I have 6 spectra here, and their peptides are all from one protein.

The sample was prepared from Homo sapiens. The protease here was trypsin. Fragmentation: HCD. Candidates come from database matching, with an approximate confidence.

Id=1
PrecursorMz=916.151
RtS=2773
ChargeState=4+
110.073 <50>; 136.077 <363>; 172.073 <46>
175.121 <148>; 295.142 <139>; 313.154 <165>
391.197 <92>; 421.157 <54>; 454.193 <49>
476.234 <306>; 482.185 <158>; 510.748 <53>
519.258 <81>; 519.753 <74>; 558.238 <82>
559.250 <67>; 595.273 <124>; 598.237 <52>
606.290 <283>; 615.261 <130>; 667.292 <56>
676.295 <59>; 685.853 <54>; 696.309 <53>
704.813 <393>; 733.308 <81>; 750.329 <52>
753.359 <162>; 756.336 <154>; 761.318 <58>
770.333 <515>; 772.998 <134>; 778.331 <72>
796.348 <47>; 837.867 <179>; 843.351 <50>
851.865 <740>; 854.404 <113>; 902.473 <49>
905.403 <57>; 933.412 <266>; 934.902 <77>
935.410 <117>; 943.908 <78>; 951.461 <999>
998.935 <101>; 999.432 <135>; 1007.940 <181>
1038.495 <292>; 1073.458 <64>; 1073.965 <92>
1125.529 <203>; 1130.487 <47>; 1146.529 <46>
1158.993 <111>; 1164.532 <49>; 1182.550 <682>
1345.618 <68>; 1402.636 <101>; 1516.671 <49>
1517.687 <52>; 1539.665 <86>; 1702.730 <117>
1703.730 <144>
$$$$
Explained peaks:
- 175.121: y(1)
- 391.197: y(3)
- 519.258: y(4)
- 606.290: y(5)
- 753.359: y(6)
- 854.404: y(7)
- 951.461: y(8)
- 476.234: y(8)++
- 1038.495: y(9)
- 519.753: y(9)++
- 1125.529: y(10)
- 1182.550: y(11)
- 1345.618: y(12)
- 1402.636: y(13)
- 1516.671: y(14)
- 482.185: b(4)
- 595.273: b(5)
- 796.348: b(7)
- 933.412: b(8)
- 559.250: b(10)++
- 676.295: b(12)++
- 704.813: b(13)++
- 1539.665: b(14)
- 770.333: b(14)++
- 1702.730: b(15)
- 851.865: b(15)++
- 943.908: b(17)++
- 1007.940: b(18)++
- 1073.458: b(19)++
- 1130.487: b(20)++
- 1158.993: b(21)++
- 772.998: b(21)+++
- 510.748: y(9)-H2O++
- 1164.532: y(11)-H2O
- 750.329: y(14)-NH3++
- 778.331: b(7)-H2O
- 667.292: b(12)-H2O++
- 843.351: b(15)-NH3++
- 934.902: b(17)-H2O++
- 998.935: b(18)-H2O++
- 999.432: b(18)-NH3++
- 454.193: a(4)
- 172.073: NG internal
- 295.142: PSQ-H2O internal
- 313.154: PSQ internal
- 558.238: PSQMN internal
- 615.261: PSQMNG internal
- 110.073: Imm-H
- 136.077: Imm-Y
- 935.410: b(17)-H2O++ iso1
- 1073.965: b(19)++ iso1
- 1517.687: y(14) iso1
- 1703.730: b(15) iso1
Matches:
1. [+42.0106]-MNGHISNHPSSFGMYPSQMNGYGSSPTFSQTDR: 99%

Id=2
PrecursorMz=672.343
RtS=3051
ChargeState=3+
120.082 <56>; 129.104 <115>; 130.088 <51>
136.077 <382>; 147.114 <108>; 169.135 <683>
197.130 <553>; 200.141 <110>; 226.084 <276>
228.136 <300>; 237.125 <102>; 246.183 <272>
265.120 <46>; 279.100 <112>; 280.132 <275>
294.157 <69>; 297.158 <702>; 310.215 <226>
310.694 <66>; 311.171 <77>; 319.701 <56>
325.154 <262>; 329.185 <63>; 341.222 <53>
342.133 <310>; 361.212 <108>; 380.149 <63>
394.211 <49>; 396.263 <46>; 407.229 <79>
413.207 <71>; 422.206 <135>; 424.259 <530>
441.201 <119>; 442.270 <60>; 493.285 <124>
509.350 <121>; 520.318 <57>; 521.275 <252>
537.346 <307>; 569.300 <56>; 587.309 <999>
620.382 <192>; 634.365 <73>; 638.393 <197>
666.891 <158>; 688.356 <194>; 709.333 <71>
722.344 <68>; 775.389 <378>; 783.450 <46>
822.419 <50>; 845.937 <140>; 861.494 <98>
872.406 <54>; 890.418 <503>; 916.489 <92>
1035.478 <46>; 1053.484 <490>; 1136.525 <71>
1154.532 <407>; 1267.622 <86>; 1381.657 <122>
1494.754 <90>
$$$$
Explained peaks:
- 147.114: y(1)
- 246.183: y(2)
- 361.212: y(3)
- 587.309: y(5)
- 294.157: y(5)++
- 688.356: y(6)
- 775.389: y(7)
- 890.418: y(8)
- 1053.484: y(9)
- 1154.532: y(10)
- 1267.622: y(11)
- 1381.657: y(12)
- 1494.754: y(13)
- 845.937: y(15)++
- 226.084: b(2)
- 325.154: b(3)
- 422.206: b(4)
- 521.275: b(5)
- 634.365: b(6)
- 861.494: b(8)
- 129.104: y(1)-H2O
- 130.088: y(1)-NH3
- 569.300: y(5)-H2O
- 872.406: y(8)-H2O
- 1035.478: y(9)-H2O
- 1136.525: y(10)-H2O
- 297.158: a(3)
- 394.211: a(4)
- 493.285: a(5)
- 169.135: VP-CO internal
- 197.130: VP internal
- 200.141: IN-CO internal
- 228.136: IN internal
- 237.125: TY-CO internal
- 265.120: TY internal
- 279.100: YD internal
- 310.215: PVI internal
- 329.185: NIT internal
- 341.222: INI internal
- 342.133: PED internal
- 380.149: TYD internal
- 424.259: PVIN internal
- 441.201: PEDV internal
- 442.270: INIT internal
- 537.346: PVINI internal
- 638.393: PVINIT internal
- 136.077: Imm-Y
Matches:
1. [-17.0265]-QNVPVINITYDSTPEDVK: 99%

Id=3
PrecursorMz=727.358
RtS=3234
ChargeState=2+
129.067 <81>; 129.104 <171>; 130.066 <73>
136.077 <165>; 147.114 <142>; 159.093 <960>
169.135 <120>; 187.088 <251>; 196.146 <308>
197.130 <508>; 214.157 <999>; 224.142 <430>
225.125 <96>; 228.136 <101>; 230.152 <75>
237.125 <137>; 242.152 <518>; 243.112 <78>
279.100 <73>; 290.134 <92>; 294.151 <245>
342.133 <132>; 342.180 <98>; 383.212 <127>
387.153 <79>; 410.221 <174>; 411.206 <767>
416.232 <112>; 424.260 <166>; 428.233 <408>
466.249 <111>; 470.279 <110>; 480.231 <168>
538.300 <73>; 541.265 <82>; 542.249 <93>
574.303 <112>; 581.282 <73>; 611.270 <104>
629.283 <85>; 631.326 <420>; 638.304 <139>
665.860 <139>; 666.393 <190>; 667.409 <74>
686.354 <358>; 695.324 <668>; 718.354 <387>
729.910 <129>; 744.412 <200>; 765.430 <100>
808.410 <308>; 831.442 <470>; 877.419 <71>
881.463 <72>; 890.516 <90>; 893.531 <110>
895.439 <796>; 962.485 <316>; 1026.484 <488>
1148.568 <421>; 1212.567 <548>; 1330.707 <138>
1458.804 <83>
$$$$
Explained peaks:
- 147.114: y(1)
- 294.151: y(2)
- 480.231: y(3)
- 581.282: y(4)
- 638.304: y(5)
- 695.324: y(6)
- 808.410: y(7)
- 895.439: y(8)
- 1026.484: y(9)
- 1212.567: y(10)
- 242.152: b(2)
- 428.233: b(3)
- 129.104: y(1)-H2O
- 230.152: y(2)-CH4SO
- 416.232: y(3)-CH4SO
- 574.303: y(5)-CH4SO
- 631.326: y(6)-CH4SO
- 744.412: y(7)-CH4SO
- 831.442: y(8)-CH4SO
- 962.485: y(9)-CH4SO
- 1148.568: y(10)-CH4SO
- 224.142: b(2)-H2O
- 225.125: b(2)-NH3
- 410.221: b(3)-H2O
- 411.206: b(3)-NH3
- 541.265: b(4)-H2O
- 542.249: b(4)-NH3
- 629.283: b(5)-NH3
- 214.157: a(2)
- 718.354: p-H2O++
- 228.136: LGG internal
- 159.093: Imm-W
Matches:
1. QLWMSLGGTWM[+15.9949]K: 99%

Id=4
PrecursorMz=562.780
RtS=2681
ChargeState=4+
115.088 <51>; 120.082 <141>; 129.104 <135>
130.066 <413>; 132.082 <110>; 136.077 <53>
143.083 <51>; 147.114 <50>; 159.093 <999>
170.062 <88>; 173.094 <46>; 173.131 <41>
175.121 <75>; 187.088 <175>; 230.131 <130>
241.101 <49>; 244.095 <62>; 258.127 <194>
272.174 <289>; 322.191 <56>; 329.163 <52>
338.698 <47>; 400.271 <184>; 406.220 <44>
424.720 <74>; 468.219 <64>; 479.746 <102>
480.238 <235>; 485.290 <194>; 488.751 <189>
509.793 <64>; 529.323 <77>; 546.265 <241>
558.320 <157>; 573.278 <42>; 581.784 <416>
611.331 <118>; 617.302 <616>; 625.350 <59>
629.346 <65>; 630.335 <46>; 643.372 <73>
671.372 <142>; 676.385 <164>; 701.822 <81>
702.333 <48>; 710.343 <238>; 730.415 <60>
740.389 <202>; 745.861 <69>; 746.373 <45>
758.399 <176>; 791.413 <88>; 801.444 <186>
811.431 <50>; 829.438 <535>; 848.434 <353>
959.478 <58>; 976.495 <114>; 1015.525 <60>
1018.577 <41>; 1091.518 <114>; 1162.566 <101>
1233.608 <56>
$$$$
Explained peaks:
- 175.121: y(1)
- 272.174: y(2)
- 400.271: y(3)
- 676.385: y(5)
- 338.698: y(5)++
- 791.413: y(6)
- 848.434: y(7)
- 424.720: y(7)++
- 976.495: y(8)
- 488.751: y(8)++
- 1091.518: y(9)
- 546.265: y(9)++
- 1162.566: y(10)
- 581.784: y(10)++
- 1233.608: y(11)
- 617.302: y(11)++
- 710.343: y(12)++
- 745.861: y(13)++
- 485.290: b(5)
- 671.372: b(6)
- 758.399: b(7)
- 829.438: b(8)
- 1015.525: b(9)
- 479.746: y(8)-H2O++
- 480.238: y(8)-NH3++
- 740.389: b(7)-H2O
- 811.431: b(8)-H2O
- 406.220: b(8)-H2O++
- 643.372: a(6)
- 801.444: a(8)
- 115.088: AA-CO internal
- 143.083: AA internal
- 230.131: AW-CO internal
- 244.095: DQ internal
- 258.127: AW internal
- 329.163: AAW internal
- 120.082: Imm-F
- 159.093: Imm-W
Matches:
1. SRVAAWSAWAADQGDFEKPR: 99%

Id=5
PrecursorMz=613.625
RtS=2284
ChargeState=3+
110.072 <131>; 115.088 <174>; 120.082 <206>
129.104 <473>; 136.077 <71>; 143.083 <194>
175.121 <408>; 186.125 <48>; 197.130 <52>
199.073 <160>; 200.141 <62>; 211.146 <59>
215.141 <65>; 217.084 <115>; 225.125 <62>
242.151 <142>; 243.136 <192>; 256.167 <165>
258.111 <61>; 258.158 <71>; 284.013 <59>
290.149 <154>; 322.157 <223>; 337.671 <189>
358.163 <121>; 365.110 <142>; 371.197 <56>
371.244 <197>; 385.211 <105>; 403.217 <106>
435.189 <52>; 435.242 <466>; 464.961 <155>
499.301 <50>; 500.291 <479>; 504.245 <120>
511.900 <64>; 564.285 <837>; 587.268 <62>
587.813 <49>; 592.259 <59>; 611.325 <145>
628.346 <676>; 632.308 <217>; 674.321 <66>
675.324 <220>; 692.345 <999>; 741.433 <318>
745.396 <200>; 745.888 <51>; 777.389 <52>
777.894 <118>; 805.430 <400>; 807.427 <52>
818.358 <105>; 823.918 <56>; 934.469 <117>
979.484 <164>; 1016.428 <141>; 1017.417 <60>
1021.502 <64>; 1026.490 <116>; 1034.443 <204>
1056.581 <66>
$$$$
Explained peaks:
- 175.121: y(1)
- 322.157: y(2)
- 435.242: y(3)
- 564.285: y(4)
- 692.345: y(5)
- 805.430: y(6)
- 403.217: y(6)++
- 934.469: y(7)
- 1021.502: y(8)
- 143.083: b(2)
- 256.167: b(3)
- 385.211: b(4)
- 587.268: b(6)
- 818.358: b(9)
- 1034.443: b(11)
- 258.158: y(2)-CH4SO
- 371.244: y(3)-CH4SO
- 628.346: y(5)-CH4SO
- 675.324: y(5)-NH3
- 337.671: y(5)-H2O++
- 741.433: y(6)-CH4SO
- 1016.428: b(11)-H2O
- 115.088: a(2)
- 199.073: SE-H2O internal
- 215.141: LE-CO internal
- 217.084: SE internal
- 225.125: LE-H2O internal
- 242.151: LQ internal
- 243.136: LE internal
- 258.111: QE internal
- 358.163: LED internal
- 371.197: ELQ internal
Matches:
1. AALEDSSGSSELQEIM[+15.9949]R: 99%

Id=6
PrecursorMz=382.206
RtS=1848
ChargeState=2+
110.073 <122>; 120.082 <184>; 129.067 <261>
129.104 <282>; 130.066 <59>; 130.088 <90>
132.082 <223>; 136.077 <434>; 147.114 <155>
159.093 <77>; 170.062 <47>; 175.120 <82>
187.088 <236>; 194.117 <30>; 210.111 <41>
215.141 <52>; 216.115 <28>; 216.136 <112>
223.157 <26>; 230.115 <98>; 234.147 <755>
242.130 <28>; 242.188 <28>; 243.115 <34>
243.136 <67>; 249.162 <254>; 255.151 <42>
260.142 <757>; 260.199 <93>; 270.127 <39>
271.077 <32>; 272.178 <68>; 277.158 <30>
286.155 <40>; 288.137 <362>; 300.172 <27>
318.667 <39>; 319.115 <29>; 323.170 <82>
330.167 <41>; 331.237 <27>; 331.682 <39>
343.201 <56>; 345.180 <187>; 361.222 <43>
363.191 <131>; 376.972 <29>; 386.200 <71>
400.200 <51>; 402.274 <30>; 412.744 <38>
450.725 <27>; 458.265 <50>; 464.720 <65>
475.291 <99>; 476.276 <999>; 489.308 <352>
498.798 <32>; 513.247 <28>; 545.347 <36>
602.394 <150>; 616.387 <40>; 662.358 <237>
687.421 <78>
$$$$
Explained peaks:
- 147.114: y(1)
- 234.147: y(2)
- 363.191: y(3)
- 476.276: y(4)
- 662.358: y(5)
- 331.682: y(5)++
- 288.137: b(2)
- 129.104: y(1)-H2O
- 130.088: y(1)-NH3
- 216.136: y(2)-H2O
- 345.180: y(3)-H2O
- 458.265: y(4)-H2O
- 323.170: y(5)-NH3++
- 270.127: b(2)-H2O
- 260.142: a(2)
- 215.141: LQ[+0.9840]-CO internal
- 243.136: LQ[+0.9840] internal
- 272.178: WL-CO internal
- 300.172: WL internal
- 330.167: LQ[+0.9840]S internal
- 159.093: Imm-W
Matches:
1. TWLQ[+0.9840]SK: 99%

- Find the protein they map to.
  Epidermal growth factor receptor kinase substrate 8 (EPS8, Q12929).

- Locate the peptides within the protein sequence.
  MNGHISNHPSSFGMYPSQMNGYGSSPTFSQTDR (1-33), SRVAAWSAWAADQGDFEKPR (231-250), QLWMSLGGTWMK (404-415), QNVPVINITYDSTPEDVK (714-731), TWLQSK (732-737), AALEDSSGSSELQEIMR (782-798).

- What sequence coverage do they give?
  Residues covered: 106; residues in the protein: 822; coverage: 13%.